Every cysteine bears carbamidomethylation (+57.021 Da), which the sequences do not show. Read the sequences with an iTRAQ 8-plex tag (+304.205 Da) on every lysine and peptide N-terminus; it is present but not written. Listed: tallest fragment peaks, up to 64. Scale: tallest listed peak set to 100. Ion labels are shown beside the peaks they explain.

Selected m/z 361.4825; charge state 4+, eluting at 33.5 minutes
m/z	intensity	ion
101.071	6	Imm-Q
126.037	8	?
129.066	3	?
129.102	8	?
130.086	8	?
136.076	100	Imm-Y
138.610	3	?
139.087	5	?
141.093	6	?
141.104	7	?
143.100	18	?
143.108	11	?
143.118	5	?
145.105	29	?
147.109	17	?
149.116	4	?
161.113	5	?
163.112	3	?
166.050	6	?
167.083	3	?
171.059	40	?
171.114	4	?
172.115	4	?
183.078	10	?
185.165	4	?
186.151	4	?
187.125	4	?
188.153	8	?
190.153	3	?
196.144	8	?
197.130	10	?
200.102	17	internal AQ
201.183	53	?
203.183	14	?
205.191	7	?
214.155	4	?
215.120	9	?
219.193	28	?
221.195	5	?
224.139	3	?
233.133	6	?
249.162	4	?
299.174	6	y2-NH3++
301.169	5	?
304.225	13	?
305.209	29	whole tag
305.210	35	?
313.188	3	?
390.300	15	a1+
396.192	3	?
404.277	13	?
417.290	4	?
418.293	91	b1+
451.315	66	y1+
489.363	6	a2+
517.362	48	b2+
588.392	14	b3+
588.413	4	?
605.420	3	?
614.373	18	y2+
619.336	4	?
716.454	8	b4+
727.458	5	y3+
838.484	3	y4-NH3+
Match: LVAQLYK
Assignment confidence: confident
Molecular formula: C54[13C]14H115N15[15N]2O16
Bond coverage: 6 of 6
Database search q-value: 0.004
Protein: Citrate synthase, mitochondrial (Cs, Q9CZU6)
Neutral mass: 1441.901 Da
Order taken from the database: none

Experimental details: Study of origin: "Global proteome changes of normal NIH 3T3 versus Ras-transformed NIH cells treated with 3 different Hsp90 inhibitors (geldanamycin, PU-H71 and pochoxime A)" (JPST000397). Sample: Mus musculus. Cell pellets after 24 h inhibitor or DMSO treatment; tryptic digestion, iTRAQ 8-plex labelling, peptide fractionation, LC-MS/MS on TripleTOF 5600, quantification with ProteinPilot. Protease for the digest: trypsin. Source instrument: TripleTOF 5600.